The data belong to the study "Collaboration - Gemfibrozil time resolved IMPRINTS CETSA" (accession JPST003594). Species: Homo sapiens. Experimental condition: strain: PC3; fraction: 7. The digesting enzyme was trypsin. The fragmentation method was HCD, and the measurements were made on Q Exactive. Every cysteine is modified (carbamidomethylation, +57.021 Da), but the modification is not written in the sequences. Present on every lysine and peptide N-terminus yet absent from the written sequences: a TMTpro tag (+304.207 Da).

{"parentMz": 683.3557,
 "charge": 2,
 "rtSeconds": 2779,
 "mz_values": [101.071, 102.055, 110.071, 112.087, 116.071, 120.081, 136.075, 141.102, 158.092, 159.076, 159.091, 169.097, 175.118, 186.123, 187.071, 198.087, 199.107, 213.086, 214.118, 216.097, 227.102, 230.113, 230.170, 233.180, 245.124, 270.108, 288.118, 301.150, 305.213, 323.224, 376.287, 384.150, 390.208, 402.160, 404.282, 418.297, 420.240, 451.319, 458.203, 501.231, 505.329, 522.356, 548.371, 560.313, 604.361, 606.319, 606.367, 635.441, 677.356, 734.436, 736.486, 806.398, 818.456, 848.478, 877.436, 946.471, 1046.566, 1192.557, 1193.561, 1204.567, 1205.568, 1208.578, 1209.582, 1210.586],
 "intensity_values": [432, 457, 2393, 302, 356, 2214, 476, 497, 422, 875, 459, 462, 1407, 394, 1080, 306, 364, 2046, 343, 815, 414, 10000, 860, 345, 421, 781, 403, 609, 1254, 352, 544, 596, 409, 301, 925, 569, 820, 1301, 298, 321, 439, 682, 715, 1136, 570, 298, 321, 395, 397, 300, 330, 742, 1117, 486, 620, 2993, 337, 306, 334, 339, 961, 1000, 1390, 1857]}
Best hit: DWAEAVGASR - 99%
Elemental formula: C53[13C]7H93N15[15N]2O19
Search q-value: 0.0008
From protein: Protein PRRC2B (PRRC2B, Q5JSZ5)
Annotated peaks: 946.471 = y9, 175.118 = y1, 305.213 = whole tag, 560.313 = y6, 420.240 = b1, 806.398 = b4, 877.436 = b5, 159.091 = imm. W, 102.055 = imm. E, 158.092 = y1-NH3, 245.124 = y2-NH3, 390.208 = y4, 677.356 = b3, 112.087 = imm. R-NH3, 606.319 = b2